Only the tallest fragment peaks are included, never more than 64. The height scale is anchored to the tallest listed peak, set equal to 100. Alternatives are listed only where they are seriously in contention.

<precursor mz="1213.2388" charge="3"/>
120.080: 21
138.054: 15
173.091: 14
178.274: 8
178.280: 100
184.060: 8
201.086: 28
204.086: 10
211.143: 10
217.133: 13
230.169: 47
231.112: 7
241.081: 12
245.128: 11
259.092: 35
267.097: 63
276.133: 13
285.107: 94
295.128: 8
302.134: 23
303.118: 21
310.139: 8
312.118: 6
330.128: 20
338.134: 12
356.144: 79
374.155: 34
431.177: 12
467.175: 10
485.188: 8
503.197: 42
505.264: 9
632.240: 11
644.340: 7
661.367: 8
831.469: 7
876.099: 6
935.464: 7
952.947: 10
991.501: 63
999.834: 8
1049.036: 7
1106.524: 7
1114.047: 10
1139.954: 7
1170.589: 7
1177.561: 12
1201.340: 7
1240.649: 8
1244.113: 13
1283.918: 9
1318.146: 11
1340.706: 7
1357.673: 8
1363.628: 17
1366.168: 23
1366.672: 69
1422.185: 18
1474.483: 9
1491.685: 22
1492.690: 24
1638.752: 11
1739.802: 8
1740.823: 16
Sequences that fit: {"[TMT6plex]-TTAEEFQPFFNEK[Succinyl]TFGAGEADC[Carbamidomethyl]GLRPLFE": "40%", "anything else": "60%"}
Precursor neutral mass: 3636.695 Da
Marked peaks:
120.080: 21 (F immonium)
138.054: 15 (?)
173.091: 14 (?)
178.274: 8 (?)
178.280: 100 (?)
184.060: 8 (?)
201.086: 28 (?)
204.086: 10 (?)
211.143: 10 (?)
217.133: 13 (?)
230.169: 47 (whole tag)
231.112: 7 (?)
241.081: 12 (?)
245.128: 11 (?)
259.092: 35 (?)
267.097: 63 (?)
276.133: 13 (?)
285.107: 94 (?)
295.128: 8 (y2)
302.134: 23 (?)
303.118: 21 (?)
310.139: 8 (?)
312.118: 6 (?)
330.128: 20 (?)
338.134: 12 (?)
356.144: 79 (?)
374.155: 34 (?)
431.177: 12 (?)
467.175: 10 (?)
485.188: 8 (?)
503.197: 42 (?)
505.264: 9 (y4)
632.240: 11 (?)
644.340: 7 (y5-NH3)
661.367: 8 (y5)
831.469: 7 (y7)
876.099: 6 (?)
935.464: 7 (?)
952.947: 10 (?)
991.501: 63 (y8)
999.834: 8 (?)
1049.036: 7 (?)
1106.524: 7 (y9)
1114.047: 10 (?)
1139.954: 7 (?)
1170.589: 7 (?)
1177.561: 12 (y10)
1201.340: 7 (?)
1240.649: 8 (?)
1244.113: 13 (?)
1283.918: 9 (?)
1318.146: 11 (?)
1340.706: 7 (?)
1357.673: 8 (?)
1363.628: 17 (y12)
1366.168: 23 (?)
1366.672: 69 (?)
1422.185: 18 (?)
1474.483: 9 (?)
1491.685: 22 (y14)
1492.690: 24 (y14 M+1)
1638.752: 11 (y15)
1739.802: 8 (y16)
1740.823: 16 (?)

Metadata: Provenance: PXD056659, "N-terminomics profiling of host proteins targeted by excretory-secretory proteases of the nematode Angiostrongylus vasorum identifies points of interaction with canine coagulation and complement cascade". Organisms in this study: Canis lupus familiaris and Angiostrongylus vasorum. ProteoMiner enrichment, reduction/alkylation, TMT10plex N-terminal labelling, pooling, trypsin digestion, HPG-ALD polymer negative selection (TAILS), C18 cleanup; nanoLC C18 Orbitrap Fusion Lumos DDA, HCD, positive mode. Sample conditions: material: serum; health: healthy; tmt channels: Angiostrongylus vasorum ESP-treated and PBS control, 5 dogs each; extract: post-polymer N-terminal peptides (TAILS). The proteins underwent trypsin digestion. Acquired on Orbitrap Fusion Lumos with HCD.